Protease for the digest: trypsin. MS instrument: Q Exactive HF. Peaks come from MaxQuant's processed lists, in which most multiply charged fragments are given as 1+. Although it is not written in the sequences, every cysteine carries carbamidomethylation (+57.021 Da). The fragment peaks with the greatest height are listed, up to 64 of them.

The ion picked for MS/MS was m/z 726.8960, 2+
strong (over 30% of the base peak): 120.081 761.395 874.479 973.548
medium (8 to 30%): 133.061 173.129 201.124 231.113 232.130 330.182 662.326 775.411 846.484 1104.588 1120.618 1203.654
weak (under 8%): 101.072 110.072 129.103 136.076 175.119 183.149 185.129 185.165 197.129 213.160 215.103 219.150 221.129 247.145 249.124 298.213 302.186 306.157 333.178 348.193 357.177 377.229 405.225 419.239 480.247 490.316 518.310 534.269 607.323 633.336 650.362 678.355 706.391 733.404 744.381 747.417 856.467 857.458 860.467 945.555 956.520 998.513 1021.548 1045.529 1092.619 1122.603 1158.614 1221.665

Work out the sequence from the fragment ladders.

Precursor m/z 726.8960 at 2+ works out to 1451.777 Da neutral mass.

The y ions, taken from the C-terminus, build up from water plus a proton (19.018):
y1 133.061: +114.043 = N
y2 232.130: +99.069 = V
y3 333.178: +101.048 = T
y4 480.247: +147.069 = F
How far from the last y ion to MH+? 972.54 = a gap of unknown composition

b fragments, read from the N-terminus, starting with one proton (1.007):
b2 197.129: +196.122 = a mass that would fit P + V
b4 405.225: +208.096 = a mass that would fit A + H
b5 518.310: +113.085 = L/I
b6 633.336: +115.026 = D
b7 761.395: +128.059 = Q
b8 874.479: +113.084 = L/I
b9 973.548: +99.069 = V
b10 1120.618: +147.070 = F
b11 1221.665: +101.047 = T
From: last b ion; to: whole peptide (MH+ - H2O); difference: 213.11 = a mass that would fit G + R, or N + V

What the steps support is [gap 196.122][gap 208.096]LDQLVFTVN; they leave the rest open. I and L are not distinguished.

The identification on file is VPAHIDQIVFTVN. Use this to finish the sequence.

196.122 Da is VP, whose residues add up to 196.121.
208.096 Da is AH, whose residues add up to 208.096.
Its calculated mass is 1451.777 Da, and the precursor gives 1451.777.

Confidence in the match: 0.99
Peaks accounted for: b_8 874.479; b_9 973.548; b_7 761.395; imm F 120.081; y_1 133.061; a_8 846.484; b_11-H2O 1203.654; internal VFT-H2O 330.182; internal FT-H2O 231.113; y_2 232.130; internal TV-CO 173.129; internal TV 201.124; b_10 1120.618; internal PAHIDQ 662.326; b_6 633.336; b_5 518.310; b_11 1221.665; internal FT 249.124; b_4 405.225; a_9 945.555; imm H 110.072; y_2-NH3 215.103; internal PAHI 419.239; internal PAH 306.157; internal VFT 348.193; internal PAHID 534.269; b_8-NH3 857.458; internal FT-CO 221.129; a_7 733.404; y_3 333.178; a_5 490.316; internal VF-CO 219.150; y_4 480.247; internal VF 247.145; internal IDQ 357.177; imm Q 101.072; a_4 377.229; b_8-H2O 856.467; b_9-NH3 956.520; a_10 1092.619; b_2 197.129; internal IV-CO 185.165; internal IV 213.160